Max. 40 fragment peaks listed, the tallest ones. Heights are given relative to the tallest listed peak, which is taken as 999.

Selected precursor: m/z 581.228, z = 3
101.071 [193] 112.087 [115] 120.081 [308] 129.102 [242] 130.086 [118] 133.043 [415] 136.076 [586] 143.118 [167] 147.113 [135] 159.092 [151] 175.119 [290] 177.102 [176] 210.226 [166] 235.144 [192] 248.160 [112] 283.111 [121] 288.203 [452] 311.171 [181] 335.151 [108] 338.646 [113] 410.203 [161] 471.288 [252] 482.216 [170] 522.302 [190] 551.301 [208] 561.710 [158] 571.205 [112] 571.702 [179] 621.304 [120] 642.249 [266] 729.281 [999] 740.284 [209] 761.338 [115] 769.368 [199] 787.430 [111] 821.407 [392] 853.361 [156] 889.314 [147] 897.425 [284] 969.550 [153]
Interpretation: M(ox)WH(cam)PDLC(cam)SC(cam)FC(cam)R (20%) / (cam)-MW(ox)HPDLC(cam)SC(cam)FC(cam)R (20%) / (cam)-M(ox)WHPDLC(cam)SC(cam)FC(cam)R (10%) / M(ox)WHPD(cam)LC(cam)SC(cam)FC(cam)R (10%)
Measured neutral mass: 1740.662 Da
Fragment ions (first sequence):
101.071 [193] [n/a] 112.087 [115] [imm(R-NH3)] 120.081 [308] [imm(F)] 129.102 [242] [n/a] 130.086 [118] [n/a] 133.043 [415] [imm(C(cam))] 136.076 [586] [n/a] 143.118 [167] [n/a] 147.113 [135] [n/a] 159.092 [151] [imm(W)] 175.119 [290] [y1] 177.102 [176] [n/a] 210.226 [166] [n/a] 235.144 [192] [n/a] 248.160 [112] [n/a] 283.111 [121] [n/a] 288.203 [452] [n/a] 311.171 [181] [n/a] 335.151 [108] [y2] 338.646 [113] [n/a] 410.203 [161] [n/a] 471.288 [252] [n/a] 482.216 [170] [y3] 522.302 [190] [n/a] 551.301 [208] [n/a] 561.710 [158] [n/a] 571.205 [112] [n/a] 571.702 [179] [n/a] 621.304 [120] [n/a] 642.249 [266] [y4] 729.281 [999] [y5] 740.284 [209] [b5] 761.338 [115] [n/a] 769.368 [199] [n/a] 787.430 [111] [n/a] 821.407 [392] [n/a] 853.361 [156] [b6] 889.314 [147] [y6] 897.425 [284] [n/a] 969.550 [153] [n/a]

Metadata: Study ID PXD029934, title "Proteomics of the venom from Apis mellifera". The material is from Apis mellifera. Experimental condition: material: crude venom. The protein sample was treated with trypsin for digestion. Which instrument? Q Exactive HF-X.